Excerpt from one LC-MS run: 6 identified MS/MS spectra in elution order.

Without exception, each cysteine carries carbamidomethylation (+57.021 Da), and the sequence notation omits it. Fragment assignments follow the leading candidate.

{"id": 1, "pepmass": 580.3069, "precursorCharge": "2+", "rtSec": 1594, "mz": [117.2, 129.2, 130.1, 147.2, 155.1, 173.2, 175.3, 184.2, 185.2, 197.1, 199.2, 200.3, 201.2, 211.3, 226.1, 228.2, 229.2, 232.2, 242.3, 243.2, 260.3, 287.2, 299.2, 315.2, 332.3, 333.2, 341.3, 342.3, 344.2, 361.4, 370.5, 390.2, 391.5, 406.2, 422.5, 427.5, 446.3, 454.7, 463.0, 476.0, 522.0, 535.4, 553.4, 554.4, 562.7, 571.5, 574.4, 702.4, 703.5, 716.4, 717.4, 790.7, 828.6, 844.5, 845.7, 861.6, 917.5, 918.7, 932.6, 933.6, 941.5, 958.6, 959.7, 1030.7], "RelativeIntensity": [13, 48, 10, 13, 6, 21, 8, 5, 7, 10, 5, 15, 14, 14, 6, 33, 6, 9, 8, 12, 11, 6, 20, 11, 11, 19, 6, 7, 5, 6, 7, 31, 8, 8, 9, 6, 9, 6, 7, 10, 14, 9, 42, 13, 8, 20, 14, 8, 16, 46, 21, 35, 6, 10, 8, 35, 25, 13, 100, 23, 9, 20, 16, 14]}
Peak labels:
932.6	y9
790.7	y7
861.6	y8
228.2	b2
933.6	y9 iso1
299.2	b3
571.5	prec-18^2
333.2	y3
703.5	y6
200.3	a2
211.3	b2-17
574.4	y5
844.5	y8-17
446.3	y4
175.3	y1
342.3	a4
370.5	b4
What it could be:
#1 VQAASEQISAR: confident
Residues whose order the peaks leave open: V1-Q2, S9-A10

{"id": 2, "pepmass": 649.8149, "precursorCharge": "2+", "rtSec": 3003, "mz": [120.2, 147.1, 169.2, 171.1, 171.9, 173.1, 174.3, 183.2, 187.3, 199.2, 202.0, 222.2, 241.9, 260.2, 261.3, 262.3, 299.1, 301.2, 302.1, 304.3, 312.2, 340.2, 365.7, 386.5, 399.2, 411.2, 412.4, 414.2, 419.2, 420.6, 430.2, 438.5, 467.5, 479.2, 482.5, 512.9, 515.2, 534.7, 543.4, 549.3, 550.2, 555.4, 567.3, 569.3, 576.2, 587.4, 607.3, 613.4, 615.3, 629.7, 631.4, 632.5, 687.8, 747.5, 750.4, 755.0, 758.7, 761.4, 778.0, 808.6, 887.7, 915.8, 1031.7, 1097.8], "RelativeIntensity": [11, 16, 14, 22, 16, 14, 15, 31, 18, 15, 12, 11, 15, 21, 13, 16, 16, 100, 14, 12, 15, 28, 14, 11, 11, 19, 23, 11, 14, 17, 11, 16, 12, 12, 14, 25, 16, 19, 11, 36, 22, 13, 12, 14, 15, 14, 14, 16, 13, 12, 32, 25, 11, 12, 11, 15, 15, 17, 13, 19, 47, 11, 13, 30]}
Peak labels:
301.2	y3
887.7	y8
549.3	y10^2
1097.8	y10
412.4	b4
187.3	y2-17
299.1	b3
147.1	y1
174.3	a2
202.0	b2
414.2	y4
What it could be:
#1 SNPLENDDLPGK: confident
Residues whose order the peaks leave open: S1-N2, E5-D8, P10-G11

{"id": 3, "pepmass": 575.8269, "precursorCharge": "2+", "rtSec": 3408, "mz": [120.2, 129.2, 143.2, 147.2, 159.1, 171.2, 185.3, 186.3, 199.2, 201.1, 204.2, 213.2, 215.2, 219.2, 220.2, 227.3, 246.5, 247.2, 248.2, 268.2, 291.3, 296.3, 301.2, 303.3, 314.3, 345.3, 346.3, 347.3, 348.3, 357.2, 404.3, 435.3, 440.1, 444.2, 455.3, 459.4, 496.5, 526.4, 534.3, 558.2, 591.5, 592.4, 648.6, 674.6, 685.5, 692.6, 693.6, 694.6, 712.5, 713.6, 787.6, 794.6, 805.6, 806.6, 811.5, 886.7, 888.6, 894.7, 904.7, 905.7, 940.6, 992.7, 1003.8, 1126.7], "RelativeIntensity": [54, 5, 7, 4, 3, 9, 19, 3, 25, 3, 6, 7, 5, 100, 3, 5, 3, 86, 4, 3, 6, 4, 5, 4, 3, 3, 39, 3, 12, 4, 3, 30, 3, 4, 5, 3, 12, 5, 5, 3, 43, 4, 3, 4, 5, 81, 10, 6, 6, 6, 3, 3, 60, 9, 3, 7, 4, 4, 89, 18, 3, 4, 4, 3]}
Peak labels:
219.2	a2
904.7	y10
247.2	b2
692.6	y8
805.6	y9
591.5	y7
346.3	b3
435.3	y5
905.7	y10 iso1
348.3	y4
693.6	y8 iso1
806.6	y9 iso1
886.7	y10-18
204.2	y2
291.3	y3
129.2	y1-18
534.3	y6
1003.8	y11
592.4	y7 iso1
296.3	y7^2
147.2	y1
459.4	b4
787.6	y9-18
What it could be:
#1 FVVITGVSGSGK: confident
Residues whose order the peaks leave open: none

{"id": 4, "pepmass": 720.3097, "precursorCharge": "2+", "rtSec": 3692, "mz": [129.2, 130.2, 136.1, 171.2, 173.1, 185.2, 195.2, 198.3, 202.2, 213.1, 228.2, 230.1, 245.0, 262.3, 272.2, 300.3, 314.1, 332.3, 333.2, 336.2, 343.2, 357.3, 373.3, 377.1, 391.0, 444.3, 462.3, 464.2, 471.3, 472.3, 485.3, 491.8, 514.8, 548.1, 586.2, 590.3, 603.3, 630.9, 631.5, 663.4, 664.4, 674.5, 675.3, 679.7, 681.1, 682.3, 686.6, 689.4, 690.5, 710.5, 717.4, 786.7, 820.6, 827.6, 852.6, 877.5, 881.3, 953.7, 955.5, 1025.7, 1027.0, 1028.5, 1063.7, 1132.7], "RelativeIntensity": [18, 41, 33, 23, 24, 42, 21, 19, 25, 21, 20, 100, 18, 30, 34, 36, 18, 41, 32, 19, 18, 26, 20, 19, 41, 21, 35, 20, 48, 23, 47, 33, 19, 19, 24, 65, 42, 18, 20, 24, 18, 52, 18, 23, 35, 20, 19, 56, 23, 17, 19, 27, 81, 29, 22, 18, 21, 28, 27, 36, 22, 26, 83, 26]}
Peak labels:
230.1	b2
1063.7	y9
820.6	y7
590.3	y5
689.4	y6
603.3	b5-17
462.3	y4
202.2	a2
690.5	y6 iso1
213.1	b2-17
444.3	y4-18
464.2	a4
377.1	b3
129.2	y1-18
What it could be:
#1 DNFDQMVQEGEK: confident
Residues whose order the peaks leave open: D1-N2, D4-Q5, E9-K12

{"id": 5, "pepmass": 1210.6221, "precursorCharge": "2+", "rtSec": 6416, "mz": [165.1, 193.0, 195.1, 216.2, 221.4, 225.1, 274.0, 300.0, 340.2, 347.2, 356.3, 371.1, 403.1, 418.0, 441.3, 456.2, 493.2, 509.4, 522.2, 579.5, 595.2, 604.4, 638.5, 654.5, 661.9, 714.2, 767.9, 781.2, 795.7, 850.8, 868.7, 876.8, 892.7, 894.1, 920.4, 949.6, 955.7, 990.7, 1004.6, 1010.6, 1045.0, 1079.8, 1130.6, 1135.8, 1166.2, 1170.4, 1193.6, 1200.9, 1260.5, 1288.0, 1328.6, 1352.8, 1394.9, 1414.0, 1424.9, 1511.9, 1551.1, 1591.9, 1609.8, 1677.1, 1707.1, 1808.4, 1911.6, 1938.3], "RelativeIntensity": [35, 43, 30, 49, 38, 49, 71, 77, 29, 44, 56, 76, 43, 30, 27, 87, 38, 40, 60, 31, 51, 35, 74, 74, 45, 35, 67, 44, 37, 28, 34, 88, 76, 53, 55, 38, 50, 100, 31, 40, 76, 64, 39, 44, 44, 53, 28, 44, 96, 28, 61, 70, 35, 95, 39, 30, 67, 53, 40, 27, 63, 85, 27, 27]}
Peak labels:
371.1	b3
274.0	b2
1352.8	y13
1707.1	y17
955.7	y9
1609.8	y16
What it could be:
#1 ICPIETPEGANIGLISSLSSYAK: fairly confident
Residues whose order the peaks leave open: I1-C2, I4-T6, E8-A10, N11-L14, I15-K23

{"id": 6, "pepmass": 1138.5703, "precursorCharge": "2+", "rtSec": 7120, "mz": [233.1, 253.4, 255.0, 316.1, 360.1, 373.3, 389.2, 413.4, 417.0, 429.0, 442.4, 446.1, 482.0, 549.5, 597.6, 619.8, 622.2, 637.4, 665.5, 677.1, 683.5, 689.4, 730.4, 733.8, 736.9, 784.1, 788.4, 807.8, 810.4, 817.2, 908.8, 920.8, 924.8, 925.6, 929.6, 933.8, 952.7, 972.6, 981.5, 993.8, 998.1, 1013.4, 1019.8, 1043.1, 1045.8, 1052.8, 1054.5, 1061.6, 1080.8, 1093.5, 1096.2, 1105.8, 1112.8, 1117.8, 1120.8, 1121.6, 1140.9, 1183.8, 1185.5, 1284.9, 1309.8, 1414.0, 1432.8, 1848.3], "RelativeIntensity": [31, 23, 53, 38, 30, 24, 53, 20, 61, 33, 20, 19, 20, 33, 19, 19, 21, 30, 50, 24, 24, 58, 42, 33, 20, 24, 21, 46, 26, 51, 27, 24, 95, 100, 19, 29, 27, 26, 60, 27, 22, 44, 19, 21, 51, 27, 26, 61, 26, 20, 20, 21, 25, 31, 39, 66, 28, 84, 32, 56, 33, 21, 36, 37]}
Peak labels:
924.8	y16^2
1183.8	y10
981.5	y17^2
1284.9	y11
389.2	y3
1045.8	y18^2
730.4	b7 or y6
316.1	b3
1848.3	y16
429.0	b4
1093.5	b10
What it could be:
#1 EGELPGFDFTPLDQVEILEK: fairly confident
Residues whose order the peaks leave open: E1-G2, P5-F9, P11-I17, L18-K20

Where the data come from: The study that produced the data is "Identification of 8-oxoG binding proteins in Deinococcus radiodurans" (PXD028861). The origin of the sample is Deinococcus radiodurans R1 = ATCC 13939 = DSM 20539. Recorded for this sample: strain: R1 (ATCC 13939); material: whole-cell lysate; genotype: wild type; treatment: 8-oxoG-modified RNA bait; medium: TGY; time: harvested at OD600 0.8; extract: RNA affinity pull-down eluate. Enzymatic digestion was performed using trypsin. Fragmentation technique: HCD. Fragment masses are of low resolution, good to about 0.5 m/z.